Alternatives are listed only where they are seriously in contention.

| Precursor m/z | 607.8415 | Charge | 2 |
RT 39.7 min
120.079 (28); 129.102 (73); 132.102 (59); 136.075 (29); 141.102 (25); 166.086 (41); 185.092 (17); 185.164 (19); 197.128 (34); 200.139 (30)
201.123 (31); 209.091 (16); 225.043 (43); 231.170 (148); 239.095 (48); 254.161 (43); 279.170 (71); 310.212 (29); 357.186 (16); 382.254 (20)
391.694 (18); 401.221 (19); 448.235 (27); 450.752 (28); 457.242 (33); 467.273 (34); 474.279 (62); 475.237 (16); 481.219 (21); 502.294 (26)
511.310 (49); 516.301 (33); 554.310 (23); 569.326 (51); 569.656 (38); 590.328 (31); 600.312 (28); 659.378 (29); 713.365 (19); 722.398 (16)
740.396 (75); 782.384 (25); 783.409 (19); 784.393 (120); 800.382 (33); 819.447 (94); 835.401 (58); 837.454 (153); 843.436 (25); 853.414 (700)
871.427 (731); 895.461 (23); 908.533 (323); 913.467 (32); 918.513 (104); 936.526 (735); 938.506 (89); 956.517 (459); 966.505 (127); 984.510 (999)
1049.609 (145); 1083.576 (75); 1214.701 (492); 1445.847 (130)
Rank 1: APRAASTESLVL - near certain
Calculated mass: 1213.6667 Da | Error: +1.5 ppm | Share of listed intensity explained: 51% | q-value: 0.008 | Source protein: GPI-anchor transamidase component GPAA1 (GPAA1, O43292) | Location: 135-146 | Species: Homo sapiens | Observed mass: 1213.668 Da | Order taken from the database: A1-A4, T7-E8
Matched peaks:
| m/z | ion |
|---|---|
| 132.102 | y1 |
| 231.170 | y2 |
| 819.447 | y8 |
| 467.273 | b5 |
| 554.310 | b6 |
| 784.393 | b8 |
| 871.427 | b9 |
| 984.510 | b10 |
| 1083.576 | b11 |
| 853.414 | b9-18 |
| 966.505 | b10-18 |
| 141.102 | a2 |
| 843.436 | a9 |
| 956.517 | a10 |
| 201.123 | SL internal |
| 254.161 | PR internal |

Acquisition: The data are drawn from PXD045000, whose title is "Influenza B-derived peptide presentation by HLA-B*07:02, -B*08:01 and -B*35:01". The analysed material came from Homo sapiens. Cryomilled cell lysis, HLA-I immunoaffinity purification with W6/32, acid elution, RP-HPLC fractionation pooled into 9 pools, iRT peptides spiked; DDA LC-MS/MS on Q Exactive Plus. Sample conditions: strain: C1R.B*07:02; material: B-lymphoblastoid cells; genotype: transfected with HLA-B*07:02; treatment: uninfected; extract: HLA class I peptides immunopurified with W6/32 antibody; fraction: pool 8. Note that the peptides were measured with no protease digestion.